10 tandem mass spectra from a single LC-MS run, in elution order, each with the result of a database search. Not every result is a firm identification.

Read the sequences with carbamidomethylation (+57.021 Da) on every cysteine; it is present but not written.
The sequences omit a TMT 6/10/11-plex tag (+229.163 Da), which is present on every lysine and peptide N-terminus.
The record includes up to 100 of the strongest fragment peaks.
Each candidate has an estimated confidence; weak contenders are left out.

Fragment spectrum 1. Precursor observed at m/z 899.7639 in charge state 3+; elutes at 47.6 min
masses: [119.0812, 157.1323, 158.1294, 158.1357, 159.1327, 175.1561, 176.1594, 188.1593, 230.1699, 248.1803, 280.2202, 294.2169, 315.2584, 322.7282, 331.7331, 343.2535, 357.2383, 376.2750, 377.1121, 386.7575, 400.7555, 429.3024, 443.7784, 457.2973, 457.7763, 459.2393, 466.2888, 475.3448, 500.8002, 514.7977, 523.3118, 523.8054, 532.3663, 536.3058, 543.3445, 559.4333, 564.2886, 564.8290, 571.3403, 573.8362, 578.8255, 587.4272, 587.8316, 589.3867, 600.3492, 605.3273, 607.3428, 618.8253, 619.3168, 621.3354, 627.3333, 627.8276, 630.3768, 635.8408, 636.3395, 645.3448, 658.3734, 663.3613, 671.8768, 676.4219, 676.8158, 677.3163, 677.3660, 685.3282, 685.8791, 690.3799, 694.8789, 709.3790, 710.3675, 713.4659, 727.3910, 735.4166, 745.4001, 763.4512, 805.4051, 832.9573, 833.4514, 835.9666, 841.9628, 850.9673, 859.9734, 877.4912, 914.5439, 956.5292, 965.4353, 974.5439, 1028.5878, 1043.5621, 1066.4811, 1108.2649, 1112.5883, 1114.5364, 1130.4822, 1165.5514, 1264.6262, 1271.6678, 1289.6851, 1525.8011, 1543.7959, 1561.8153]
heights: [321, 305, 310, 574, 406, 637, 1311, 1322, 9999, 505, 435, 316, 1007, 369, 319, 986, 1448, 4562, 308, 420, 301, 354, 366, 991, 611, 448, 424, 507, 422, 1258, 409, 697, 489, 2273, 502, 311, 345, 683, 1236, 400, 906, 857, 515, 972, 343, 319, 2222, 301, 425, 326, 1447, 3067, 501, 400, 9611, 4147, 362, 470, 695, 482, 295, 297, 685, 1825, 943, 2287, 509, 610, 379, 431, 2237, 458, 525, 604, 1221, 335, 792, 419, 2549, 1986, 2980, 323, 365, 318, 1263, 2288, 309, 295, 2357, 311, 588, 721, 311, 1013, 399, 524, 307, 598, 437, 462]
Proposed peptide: KGS[Phospho]SNNQDVVTCDM[Oxidation]ACK, 0.95
Interpreted peaks:
230.17  cleaved tag
636.34  b8-H3PO4²⁺
376.28  y1
1066.48  y7-CH4SO
690.38  y4-CH4SO
536.31  y2
607.34  y3
685.33  b8²⁺
357.24  b3-H3PO4²⁺
965.44  y6-CH4SO
514.80  b6-H3PO4²⁺
805.41  y5-CH4SO
1165.55  y8-CH4SO
685.88  b9-H3PO4²⁺
578.83  b7-H3PO4²⁺
587.43  b1
457.78  b5-H3PO4²⁺
1271.67  b8-H3PO4
713.47  b3-H3PO4
1264.63  y9-CH4SO
322.73  b2²⁺
914.54  b5-H3PO4
294.22  b1²⁺
1130.48  y7
559.43  a1
1028.59  b6-H3PO4
377.11  internal TCD
400.76  b4-H3PO4²⁺
677.32  b8-NH3²⁺ 13C
676.82  b8-NH3²⁺

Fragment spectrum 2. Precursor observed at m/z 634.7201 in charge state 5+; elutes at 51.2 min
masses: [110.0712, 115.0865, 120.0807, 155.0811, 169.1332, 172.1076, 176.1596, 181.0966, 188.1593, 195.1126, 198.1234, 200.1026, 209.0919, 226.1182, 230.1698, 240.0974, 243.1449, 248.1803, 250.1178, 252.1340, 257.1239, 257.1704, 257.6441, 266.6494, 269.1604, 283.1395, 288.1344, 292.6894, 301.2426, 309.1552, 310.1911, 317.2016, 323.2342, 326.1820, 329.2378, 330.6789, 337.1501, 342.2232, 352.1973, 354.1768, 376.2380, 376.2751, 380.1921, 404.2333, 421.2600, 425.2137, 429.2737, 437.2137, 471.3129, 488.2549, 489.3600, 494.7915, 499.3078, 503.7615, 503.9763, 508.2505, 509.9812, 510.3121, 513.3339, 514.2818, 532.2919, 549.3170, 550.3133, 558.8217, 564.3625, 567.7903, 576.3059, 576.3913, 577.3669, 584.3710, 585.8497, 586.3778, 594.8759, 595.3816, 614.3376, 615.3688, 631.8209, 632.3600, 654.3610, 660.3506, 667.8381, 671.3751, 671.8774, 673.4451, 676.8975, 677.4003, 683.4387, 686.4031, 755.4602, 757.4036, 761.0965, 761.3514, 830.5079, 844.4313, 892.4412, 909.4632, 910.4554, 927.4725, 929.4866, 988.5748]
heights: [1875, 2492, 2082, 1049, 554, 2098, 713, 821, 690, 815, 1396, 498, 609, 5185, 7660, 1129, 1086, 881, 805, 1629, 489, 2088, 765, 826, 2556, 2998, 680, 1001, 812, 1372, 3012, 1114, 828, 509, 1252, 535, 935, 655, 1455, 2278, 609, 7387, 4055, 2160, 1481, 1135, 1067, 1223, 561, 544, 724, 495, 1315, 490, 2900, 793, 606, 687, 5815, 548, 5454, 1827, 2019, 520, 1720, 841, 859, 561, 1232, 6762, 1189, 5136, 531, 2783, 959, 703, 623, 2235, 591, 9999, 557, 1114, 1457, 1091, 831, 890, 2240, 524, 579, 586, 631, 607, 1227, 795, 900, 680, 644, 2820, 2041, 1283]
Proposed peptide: SSQQPST[Phospho]PQQAPPGQPQQGTFVAHK, 0.95
Interpreted peaks:
660.35  b4
230.17  cleaved tag
376.28  y1
584.37  y3
513.33  y2
532.29  b3
380.19  internal PPGQ
283.14  internal PGQ
927.47  b7-H3PO4
354.18  internal QQP
683.44  y4
632.36  a4
404.23  b2
257.17  y2²⁺
120.08  immonium F
550.31  y8-NH3²⁺
110.07  immonium H
252.13  internal PPG
671.88  y10²⁺ 13C
988.57  y7
830.51  y5
425.21  internal PQQA
317.20  b1
671.38  y10²⁺
292.69  y3²⁺
614.34  y9-NH3²⁺
844.43  b6
508.25  internal PGQPQ
342.22  y4²⁺
376.24  a2
757.40  b5
514.28  b3-H2O
558.82  y8²⁺
494.79  y7²⁺

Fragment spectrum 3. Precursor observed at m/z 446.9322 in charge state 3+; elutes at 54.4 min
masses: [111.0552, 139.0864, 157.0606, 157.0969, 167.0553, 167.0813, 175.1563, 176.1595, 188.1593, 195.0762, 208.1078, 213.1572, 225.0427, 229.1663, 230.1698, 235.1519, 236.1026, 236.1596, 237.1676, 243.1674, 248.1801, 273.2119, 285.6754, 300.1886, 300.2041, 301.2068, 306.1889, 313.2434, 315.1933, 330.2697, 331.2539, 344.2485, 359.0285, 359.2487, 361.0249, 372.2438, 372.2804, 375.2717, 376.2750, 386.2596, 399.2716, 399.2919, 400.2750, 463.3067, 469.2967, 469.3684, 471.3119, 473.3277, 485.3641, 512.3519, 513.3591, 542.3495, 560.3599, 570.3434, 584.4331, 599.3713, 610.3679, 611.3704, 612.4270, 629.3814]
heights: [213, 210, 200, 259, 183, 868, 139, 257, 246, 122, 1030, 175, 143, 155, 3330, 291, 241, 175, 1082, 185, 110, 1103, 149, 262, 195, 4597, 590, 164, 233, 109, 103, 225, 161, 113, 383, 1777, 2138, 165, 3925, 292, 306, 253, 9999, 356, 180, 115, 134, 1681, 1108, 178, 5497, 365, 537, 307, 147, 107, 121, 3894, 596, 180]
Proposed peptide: AVIVS[Phospho]SPK, 0.95; or AVIVSS[Phospho]PK, 0.05
Interpreted peaks, taking the likeliest candidate:
400.28  b2
513.36  b3
301.21  b1
376.28  y1
230.17  cleaved tag
372.28  a2
473.33  y2
485.36  a3
273.21  a1
237.17  y2²⁺
612.43  b4
560.36  y3
542.35  y3-H2O
315.19  y4-H3PO4²⁺
629.38  y4-H3PO4
213.16  internal VI
584.43  a4
359.25  y1-NH3

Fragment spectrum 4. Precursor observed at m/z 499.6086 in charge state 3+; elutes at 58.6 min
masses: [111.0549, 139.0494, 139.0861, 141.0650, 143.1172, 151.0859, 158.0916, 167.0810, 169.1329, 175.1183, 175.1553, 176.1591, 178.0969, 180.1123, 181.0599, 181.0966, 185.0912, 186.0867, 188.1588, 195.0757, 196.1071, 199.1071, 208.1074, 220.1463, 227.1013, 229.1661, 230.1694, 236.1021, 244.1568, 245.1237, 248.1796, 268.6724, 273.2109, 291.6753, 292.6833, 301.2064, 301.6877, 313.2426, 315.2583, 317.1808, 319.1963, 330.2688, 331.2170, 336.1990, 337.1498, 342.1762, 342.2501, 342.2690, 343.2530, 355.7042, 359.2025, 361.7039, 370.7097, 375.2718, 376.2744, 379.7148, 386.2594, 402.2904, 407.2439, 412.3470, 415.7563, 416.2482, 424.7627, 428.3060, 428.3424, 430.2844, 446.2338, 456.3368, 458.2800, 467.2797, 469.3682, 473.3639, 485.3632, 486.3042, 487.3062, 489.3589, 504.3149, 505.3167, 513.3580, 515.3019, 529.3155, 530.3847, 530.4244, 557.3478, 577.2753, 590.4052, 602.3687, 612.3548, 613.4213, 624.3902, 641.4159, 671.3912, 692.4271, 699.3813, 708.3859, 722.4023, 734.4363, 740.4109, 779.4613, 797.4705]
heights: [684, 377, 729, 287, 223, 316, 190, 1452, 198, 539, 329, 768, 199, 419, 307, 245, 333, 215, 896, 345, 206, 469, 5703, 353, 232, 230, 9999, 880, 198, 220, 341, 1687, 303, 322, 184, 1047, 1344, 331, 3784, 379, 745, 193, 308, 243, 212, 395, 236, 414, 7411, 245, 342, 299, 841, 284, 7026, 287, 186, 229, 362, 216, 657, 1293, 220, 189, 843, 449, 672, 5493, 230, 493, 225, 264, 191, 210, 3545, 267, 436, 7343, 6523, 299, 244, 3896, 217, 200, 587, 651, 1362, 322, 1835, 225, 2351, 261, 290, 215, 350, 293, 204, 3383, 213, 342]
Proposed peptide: ILGQSS[Phospho]PEK, 0.95
Interpreted peaks:
230.17  cleaved tag
343.25  b1
505.32  y2
376.27  y1
513.36  b3
456.34  b2
315.26  a1
487.31  y2-H2O
641.42  b4
613.42  a4
602.37  y3
301.69  y3²⁺
428.34  a2
199.11  internal PE-CO
797.47  b6-H3PO4
379.71  y5-H3PO4²⁺
671.39  y4-H3PO4
336.20  y4-H3PO4²⁺
227.10  internal PE
624.39  b4-NH3
186.09  internal GQ
244.16  y2-H2O²⁺
485.36  a3
158.09  internal GQ-CO
292.68  y3-H2O²⁺

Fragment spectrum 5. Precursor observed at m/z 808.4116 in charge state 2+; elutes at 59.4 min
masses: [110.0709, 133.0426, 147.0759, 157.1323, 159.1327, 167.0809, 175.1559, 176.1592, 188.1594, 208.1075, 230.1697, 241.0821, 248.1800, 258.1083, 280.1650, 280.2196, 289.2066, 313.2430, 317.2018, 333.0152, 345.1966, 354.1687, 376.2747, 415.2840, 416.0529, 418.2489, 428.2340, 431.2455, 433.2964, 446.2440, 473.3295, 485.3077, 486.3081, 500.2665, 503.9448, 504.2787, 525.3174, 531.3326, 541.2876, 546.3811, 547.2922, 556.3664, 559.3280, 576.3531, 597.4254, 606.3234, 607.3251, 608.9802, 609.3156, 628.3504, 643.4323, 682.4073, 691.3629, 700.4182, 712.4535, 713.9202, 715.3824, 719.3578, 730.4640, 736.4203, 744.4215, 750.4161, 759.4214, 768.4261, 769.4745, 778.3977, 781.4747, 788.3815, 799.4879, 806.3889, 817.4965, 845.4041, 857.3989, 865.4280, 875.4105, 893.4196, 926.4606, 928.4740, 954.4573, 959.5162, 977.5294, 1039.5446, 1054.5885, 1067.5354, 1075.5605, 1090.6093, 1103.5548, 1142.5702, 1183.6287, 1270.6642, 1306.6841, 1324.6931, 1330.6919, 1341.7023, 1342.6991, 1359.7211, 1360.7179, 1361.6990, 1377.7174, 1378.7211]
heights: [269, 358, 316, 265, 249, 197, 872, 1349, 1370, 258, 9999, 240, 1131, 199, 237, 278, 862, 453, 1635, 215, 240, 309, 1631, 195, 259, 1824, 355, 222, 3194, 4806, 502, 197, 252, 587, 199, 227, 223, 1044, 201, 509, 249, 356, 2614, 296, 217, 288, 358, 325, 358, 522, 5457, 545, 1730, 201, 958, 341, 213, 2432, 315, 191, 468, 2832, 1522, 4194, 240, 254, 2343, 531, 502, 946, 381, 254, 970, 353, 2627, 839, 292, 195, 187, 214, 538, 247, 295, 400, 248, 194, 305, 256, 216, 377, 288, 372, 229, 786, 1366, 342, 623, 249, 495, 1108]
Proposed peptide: SELCSS[Phospho]PLGK, 0.95
Interpreted peaks:
230.17  cleaved tag
643.43  y4
446.24  b2
433.30  y2
875.41  b6-H3PO4
559.33  b3
719.36  b4
418.25  a2
691.36  a4
317.20  b1
376.27  y1
759.42  p-H3PO4²⁺
531.33  a3
712.45  y5-H3PO4
806.39  b5
289.21  a1
788.38  b5-H2O
546.38  y3
799.49  y6-H3PO4
133.04  immonium C(cam)
428.23  b2-H2O
1142.57  b9-H3PO4
778.40  a5
959.52  y7-H3PO4
415.28  y2-H2O

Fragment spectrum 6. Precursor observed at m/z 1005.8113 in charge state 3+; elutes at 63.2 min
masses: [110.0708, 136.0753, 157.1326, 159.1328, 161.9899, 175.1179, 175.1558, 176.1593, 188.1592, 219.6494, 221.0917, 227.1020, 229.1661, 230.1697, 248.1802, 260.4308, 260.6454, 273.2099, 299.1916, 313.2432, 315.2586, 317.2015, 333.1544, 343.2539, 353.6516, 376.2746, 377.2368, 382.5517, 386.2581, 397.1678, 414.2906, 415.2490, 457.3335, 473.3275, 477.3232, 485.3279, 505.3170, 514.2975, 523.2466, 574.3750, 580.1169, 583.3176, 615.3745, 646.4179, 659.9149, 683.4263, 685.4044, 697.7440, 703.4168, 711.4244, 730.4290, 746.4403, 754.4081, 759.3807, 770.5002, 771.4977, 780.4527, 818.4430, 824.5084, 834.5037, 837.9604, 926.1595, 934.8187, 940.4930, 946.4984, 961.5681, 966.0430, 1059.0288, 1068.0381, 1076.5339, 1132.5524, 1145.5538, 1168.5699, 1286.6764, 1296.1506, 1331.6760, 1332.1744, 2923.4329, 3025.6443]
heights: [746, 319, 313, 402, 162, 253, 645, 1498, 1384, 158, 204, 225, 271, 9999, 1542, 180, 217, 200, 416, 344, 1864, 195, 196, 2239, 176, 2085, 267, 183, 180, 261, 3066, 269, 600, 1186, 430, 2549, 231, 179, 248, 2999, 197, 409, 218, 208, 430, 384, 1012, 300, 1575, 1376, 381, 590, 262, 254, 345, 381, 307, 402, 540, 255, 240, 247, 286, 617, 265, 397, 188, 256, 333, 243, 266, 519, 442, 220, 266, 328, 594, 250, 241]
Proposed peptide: IAAPELHKGDS[Phospho]DS[Phospho]EEDEPTK, 0.99
Interpreted peaks:
230.17  cleaved tag
414.29  b2
574.38  y3
485.33  b3
343.25  b1
376.27  y1
315.26  a1
703.42  y4
711.42  b5
685.40  y4-H2O
110.07  immonium H
457.33  a3
824.51  b6
1145.55  y8-H3PO4
659.91  b8²⁺
477.32  y2
818.44  y5
961.57  b7
683.43  a5
780.45  b11-H3PO4²⁺
834.50  internal PELHK
1076.53  y7
837.96  b12-H3PO4²⁺
227.10  internal PE

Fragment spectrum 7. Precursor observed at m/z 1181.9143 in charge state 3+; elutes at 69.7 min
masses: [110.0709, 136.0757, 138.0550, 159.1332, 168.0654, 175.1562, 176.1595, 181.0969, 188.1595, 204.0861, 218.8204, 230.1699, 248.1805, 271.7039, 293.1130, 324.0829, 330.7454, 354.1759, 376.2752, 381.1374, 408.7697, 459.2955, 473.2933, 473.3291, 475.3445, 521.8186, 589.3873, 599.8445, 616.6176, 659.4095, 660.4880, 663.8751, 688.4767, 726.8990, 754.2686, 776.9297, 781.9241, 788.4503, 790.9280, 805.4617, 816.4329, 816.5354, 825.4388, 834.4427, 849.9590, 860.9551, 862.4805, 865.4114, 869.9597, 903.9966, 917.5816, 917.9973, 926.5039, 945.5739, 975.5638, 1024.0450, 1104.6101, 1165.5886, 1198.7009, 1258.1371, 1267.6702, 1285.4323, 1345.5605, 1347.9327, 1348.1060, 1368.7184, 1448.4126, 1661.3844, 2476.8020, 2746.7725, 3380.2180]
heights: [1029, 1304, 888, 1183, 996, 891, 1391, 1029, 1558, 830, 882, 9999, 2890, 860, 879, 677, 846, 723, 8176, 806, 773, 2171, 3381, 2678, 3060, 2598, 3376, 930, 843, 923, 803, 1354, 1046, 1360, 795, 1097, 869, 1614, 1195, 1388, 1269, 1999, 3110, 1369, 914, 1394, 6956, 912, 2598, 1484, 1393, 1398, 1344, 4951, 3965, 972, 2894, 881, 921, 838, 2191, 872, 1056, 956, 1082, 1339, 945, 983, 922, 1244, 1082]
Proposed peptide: TKQEPSS[Phospho]QGSQS[Phospho]ALQTYELGSENVK, 0.30; or TKQEPSS[Phospho]QGS[Phospho]QSALQTYELGSENVK, 0.25; or TKQEPS[Phospho]SQGSQS[Phospho]ALQTYELGSENVK, 0.20; or TKQEPS[Phospho]SQGS[Phospho]QSALQTYELGSENVK, 0.15
Interpreted peaks, taking the likeliest candidate:
230.17  cleaved tag
376.28  y1
862.48  y6
945.57  b4
975.56  y7
473.29  b4²⁺
589.39  y3
475.34  y2
1104.61  y8
521.82  b5²⁺
1267.67  y9
816.54  b3
917.58  a4
805.46  y5
663.88  b8-H3PO4²⁺
1368.72  y10
136.08  immonium Y
688.48  b2
599.84  b7-H3PO4²⁺
293.11  internal YE
408.77  b3²⁺

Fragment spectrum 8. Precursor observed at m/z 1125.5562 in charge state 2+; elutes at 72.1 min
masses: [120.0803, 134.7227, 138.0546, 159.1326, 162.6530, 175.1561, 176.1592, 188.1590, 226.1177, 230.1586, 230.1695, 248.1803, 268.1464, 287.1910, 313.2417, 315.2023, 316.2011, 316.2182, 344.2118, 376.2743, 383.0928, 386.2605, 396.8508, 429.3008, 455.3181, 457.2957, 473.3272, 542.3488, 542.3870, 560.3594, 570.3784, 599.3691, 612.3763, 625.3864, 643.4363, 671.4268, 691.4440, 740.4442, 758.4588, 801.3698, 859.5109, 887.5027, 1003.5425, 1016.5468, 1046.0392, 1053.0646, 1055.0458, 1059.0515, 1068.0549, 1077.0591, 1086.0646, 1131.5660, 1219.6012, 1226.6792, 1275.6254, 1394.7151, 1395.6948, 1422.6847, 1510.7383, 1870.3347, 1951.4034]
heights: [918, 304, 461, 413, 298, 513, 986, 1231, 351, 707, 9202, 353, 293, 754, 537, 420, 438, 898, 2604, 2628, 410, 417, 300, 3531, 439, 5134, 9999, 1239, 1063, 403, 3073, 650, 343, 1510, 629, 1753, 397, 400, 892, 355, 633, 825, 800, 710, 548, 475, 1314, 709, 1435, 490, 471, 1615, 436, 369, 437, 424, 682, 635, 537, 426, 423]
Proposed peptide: GGLLTSEEDSGFSTS[Phospho]PK, 0.45; or GGLLTSEEDSGFST[Phospho]SPK, 0.30; or GGLLTSEEDSGFS[Phospho]TSPK, 0.25
Interpreted peaks, taking the likeliest candidate:
473.33  y2
230.17  cleaved tag
457.30  b3
429.30  a3
570.38  b4
376.27  y1
344.21  b2
671.43  b5
1131.57  b9
542.35  y3-H3PO4
542.39  a4
120.08  immonium F
316.22  a2
758.46  b6
887.50  b7
287.19  b1
1016.55  b8
1422.68  b12
859.51  a7
643.44  a5
455.32  y2-H2O
1275.63  b11
740.44  b6-H2O

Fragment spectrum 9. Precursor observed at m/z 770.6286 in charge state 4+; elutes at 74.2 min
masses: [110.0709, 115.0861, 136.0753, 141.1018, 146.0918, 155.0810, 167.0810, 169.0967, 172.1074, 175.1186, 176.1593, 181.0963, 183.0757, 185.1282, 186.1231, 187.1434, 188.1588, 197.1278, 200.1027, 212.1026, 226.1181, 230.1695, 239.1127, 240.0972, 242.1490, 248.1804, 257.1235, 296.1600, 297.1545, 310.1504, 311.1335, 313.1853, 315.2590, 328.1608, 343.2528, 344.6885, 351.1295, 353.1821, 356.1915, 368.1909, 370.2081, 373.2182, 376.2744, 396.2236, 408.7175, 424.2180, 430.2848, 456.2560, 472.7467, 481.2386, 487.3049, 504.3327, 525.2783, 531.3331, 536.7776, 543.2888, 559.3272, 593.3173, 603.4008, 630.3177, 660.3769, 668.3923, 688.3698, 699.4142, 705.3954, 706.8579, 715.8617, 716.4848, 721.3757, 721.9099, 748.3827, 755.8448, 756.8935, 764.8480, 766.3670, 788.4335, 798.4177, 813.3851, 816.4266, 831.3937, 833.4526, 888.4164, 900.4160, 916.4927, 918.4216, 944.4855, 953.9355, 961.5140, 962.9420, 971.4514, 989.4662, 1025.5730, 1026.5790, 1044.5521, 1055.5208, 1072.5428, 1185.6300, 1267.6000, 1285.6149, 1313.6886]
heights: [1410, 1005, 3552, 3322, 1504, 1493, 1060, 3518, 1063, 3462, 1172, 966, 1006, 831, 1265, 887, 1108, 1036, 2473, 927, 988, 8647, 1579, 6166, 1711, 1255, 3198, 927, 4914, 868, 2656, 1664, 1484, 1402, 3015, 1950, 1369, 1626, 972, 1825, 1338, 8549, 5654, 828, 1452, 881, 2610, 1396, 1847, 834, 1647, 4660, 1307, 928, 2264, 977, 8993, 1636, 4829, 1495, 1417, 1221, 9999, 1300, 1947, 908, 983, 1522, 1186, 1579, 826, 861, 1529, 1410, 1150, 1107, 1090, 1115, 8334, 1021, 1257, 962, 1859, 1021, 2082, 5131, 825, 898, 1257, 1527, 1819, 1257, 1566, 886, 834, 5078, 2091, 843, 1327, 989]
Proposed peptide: ISEEQQQLQQALAPAQASSNSST[Phospho]PTR, 0.95
Interpreted peaks:
688.37  b4
559.33  b3
230.17  cleaved tag
373.22  y3
816.43  b5
944.49  b6
1072.54  b7
297.15  internal PAQ
175.12  y1
343.25  b1
430.28  b2
1185.63  b8
918.42  y9-H3PO4
368.19  internal APAQ
989.47  y10-H3PO4
313.19  internal QAL
630.32  y6-H3PO4
315.26  a1
660.38  a4
328.16  internal QQA
456.26  y4-H3PO4
370.21  internal QQL
1285.61  y13-H3PO4
766.37  p-NH3⁴⁺
788.43  a5
798.42  b5-H2O
831.39  y8-H3PO4
916.49  a6
1313.69  b9
543.29  y5-H3PO4
356.19  y3-NH3
531.33  a3
1044.55  a7
1055.52  b7-NH3

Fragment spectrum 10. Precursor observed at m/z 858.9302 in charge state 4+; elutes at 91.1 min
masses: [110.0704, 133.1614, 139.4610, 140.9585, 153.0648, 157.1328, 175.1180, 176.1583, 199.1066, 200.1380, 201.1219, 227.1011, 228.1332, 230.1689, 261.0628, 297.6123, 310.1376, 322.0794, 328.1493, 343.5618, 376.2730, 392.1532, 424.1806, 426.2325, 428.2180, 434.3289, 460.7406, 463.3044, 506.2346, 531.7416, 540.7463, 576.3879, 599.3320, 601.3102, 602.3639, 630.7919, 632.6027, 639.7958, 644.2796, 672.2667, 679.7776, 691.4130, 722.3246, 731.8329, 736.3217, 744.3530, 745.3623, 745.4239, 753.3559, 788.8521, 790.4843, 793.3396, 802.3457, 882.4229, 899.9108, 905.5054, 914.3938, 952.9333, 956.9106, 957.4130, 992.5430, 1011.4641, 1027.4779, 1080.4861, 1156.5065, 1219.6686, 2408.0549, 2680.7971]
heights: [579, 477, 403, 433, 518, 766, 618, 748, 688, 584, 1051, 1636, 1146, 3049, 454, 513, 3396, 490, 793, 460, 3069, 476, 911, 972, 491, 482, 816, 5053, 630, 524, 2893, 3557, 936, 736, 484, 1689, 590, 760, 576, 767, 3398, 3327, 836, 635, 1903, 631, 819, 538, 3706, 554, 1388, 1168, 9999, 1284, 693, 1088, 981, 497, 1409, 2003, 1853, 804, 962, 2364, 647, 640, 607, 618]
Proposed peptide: ENQGSHES[Phospho]PTLNPETVAINLSDVDLSK, 0.98
Interpreted peaks:
802.35  b12²⁺
463.30  y2
753.36  b12-H3PO4²⁺
576.39  y3
679.78  b10-H2O²⁺
310.14  internal PET-H2O
691.41  y4
376.27  y1
230.17  cleaved tag
540.75  b8-H3PO4²⁺
1080.49  b8-H3PO4
957.41  b15-H2O²⁺ 13C
736.32  b11-H2O²⁺
992.54  y7
227.10  internal PE
956.91  b15-H2O²⁺
790.48  y5
882.42  b6
793.34  b12-H2O²⁺
228.13  internal LN
905.51  y6
201.12  internal TV
426.23  internal PTLN
745.36  b5
1011.46  b7
328.15  internal PET
639.80  b10-H3PO4²⁺
601.31  b3
199.11  internal PT
1219.67  y9
506.23  b7²⁺
200.14  internal LN-CO
110.07  immonium H

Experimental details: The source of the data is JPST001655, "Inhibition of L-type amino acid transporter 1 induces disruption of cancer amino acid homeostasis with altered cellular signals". Organism of origin: Homo sapiens. The protease here was trypsin. Spectra from Q Exactive.